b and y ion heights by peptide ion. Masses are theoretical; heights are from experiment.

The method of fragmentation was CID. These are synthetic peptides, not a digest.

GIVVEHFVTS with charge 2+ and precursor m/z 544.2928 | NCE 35
171.113	3	b2
207.098	25	y2
270.181	4	b3
369.250	2	b4
441.248	7	b8^2
453.234	1	y4
459.240	6	y8^2
491.771	83	b9^2
498.292	2	b5
515.782	44	y9^2
590.293	2	y5
635.351	2	b6
719.336	5	y6
782.420	3	b7
818.404	10	y7
881.488	100	b8
917.473	7	y8
982.536	16	b9

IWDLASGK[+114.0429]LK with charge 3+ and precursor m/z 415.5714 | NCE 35
130.602	2	y2^2
147.113	4	y1
251.671	4	y3^2
260.197	17	y2
280.182	13	y4^2
300.171	46	b2
323.698	49	y5^2
359.216	7	y6^2
473.272	32	y8^2
493.259	5	b8^2
502.335	14	y3
528.282	31	b4
549.801	4	b9^2
559.356	31	y4
566.311	100	y9^2
599.319	25	b5
646.388	40	y5
686.351	3	b6
717.425	9	y6

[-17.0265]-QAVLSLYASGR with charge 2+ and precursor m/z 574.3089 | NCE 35
175.119	3	y1
232.140	19	y2
282.145	13	b3
319.172	48	y3
390.210	65	y4
395.229	28	b4
433.740	7	y8^2
482.261	23	b5
483.274	11	y9^2
518.793	2	y10^2
553.273	100	y5
595.345	16	b6
666.357	29	y6
753.389	47	y7
758.408	56	b7
829.445	43	b8
866.473	8	y8
916.477	30	b9
973.499	2	b10